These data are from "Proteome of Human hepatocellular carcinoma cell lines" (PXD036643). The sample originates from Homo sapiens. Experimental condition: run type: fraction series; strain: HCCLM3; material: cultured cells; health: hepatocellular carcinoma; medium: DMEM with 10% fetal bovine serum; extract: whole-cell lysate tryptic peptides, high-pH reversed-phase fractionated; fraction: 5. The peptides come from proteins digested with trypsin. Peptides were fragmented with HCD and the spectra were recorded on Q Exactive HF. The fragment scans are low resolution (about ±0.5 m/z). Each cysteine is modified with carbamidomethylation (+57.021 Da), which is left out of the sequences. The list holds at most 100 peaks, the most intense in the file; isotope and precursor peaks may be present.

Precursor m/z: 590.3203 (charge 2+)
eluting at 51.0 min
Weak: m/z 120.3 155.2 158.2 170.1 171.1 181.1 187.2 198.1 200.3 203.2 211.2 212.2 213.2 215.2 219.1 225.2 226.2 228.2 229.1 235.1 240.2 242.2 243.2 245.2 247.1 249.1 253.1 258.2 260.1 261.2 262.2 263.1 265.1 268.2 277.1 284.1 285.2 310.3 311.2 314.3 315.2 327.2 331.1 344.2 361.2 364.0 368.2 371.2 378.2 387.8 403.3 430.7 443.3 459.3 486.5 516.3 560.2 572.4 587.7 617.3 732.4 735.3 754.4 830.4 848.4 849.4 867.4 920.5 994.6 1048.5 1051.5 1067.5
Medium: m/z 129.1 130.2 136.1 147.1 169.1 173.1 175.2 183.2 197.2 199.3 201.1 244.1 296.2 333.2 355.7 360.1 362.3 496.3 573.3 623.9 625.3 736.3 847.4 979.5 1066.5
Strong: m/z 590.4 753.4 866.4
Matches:
1. ISLLQEYGTR, probability 99%
Chemical formula: C52H86N14O17 | Theoretical neutral mass: 1178.6295 Da | Mass error: -3.0 ppm | Intensity explained: 37% | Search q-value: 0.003 | Species: Homo sapiens | Specificity: one end was not made by the enzyme | Residues the ladder does not order: G8-T9
Interpreted peaks: 175.2 [y1 +R], 333.2 [y3 +GT], 496.3 [y4 +Y], 625.3 [y5 +E], 753.4 [y6 +Q], 866.4 [y7 +L], 979.5 [y8 +L], 1066.5 [y9 +S], 201.1 [b2 +IS], 314.3 [b3 +L], 847.4 [b7], 258.2 [y2-H2O], 736.3 [y6-NH3], 296.2 [b3-H2O], 173.1 [a2], 136.1 [immonium Y], 754.4 [y6 isotope], 867.4 [y7 isotope], 1067.5 [y9 isotope]